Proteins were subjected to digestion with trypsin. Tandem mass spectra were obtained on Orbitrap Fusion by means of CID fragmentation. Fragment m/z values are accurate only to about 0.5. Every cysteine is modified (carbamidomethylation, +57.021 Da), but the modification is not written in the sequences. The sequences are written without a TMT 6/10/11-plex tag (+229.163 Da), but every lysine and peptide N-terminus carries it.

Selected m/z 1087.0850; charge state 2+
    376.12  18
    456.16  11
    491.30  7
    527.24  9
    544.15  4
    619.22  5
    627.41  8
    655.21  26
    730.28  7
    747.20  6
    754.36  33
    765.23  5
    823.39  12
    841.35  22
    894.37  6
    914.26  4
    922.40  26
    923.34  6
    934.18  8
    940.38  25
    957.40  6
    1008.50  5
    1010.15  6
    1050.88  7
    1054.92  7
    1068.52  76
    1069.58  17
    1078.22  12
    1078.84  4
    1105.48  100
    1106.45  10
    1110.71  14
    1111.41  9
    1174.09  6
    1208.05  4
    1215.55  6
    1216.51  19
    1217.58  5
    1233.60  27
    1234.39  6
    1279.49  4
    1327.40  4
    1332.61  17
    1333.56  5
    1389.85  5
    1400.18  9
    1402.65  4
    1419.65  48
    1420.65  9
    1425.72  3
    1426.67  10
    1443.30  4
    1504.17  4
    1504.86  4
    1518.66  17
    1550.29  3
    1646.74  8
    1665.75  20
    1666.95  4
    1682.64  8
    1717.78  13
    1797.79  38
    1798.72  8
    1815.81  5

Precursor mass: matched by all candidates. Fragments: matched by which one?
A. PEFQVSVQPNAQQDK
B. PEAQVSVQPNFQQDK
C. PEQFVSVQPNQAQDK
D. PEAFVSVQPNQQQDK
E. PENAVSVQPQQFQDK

Option: B; peptide: PEAQVSVQPNFQQDK. b and y ions that find a matching peak: 9 for A, 24 for B, 7 for C, 12 for D and 10 for E.

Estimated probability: 0.99
Annotation: 376.12 -> y1; 456.16 -> b2; 491.30 -> y2; 527.24 -> b3; 544.15 -> y7-H2O 2+; 619.22 -> y3; 627.41 -> a4; 655.21 -> b4; 730.28 -> y4-NH3; 747.20 -> y4; 754.36 -> b5; 823.39 -> b6-H2O; 841.35 -> b6; 894.37 -> y5; 922.40 -> b7-H2O; 940.38 -> b7; 1008.50 -> y6; 1068.52 -> b8; 1069.58 -> b8 isotope; 1078.22 -> precursor-H2O 2+; 1105.48 -> y7; 1106.45 -> y7 isotope; 1215.55 -> y8-H2O; 1216.51 -> y8-NH3; 1217.58 -> y8-NH3 isotope; 1233.60 -> y8; 1279.49 -> b10; 1332.61 -> y9; 1333.56 -> y9 isotope; 1402.65 -> y10-NH3; 1419.65 -> y10; 1420.65 -> y10 isotope; 1426.67 -> b11; 1518.66 -> y11; 1646.74 -> y12; 1665.75 -> b13-NH3; 1682.64 -> b13; 1717.78 -> y13; 1797.79 -> b14; 1798.72 -> b14 isotope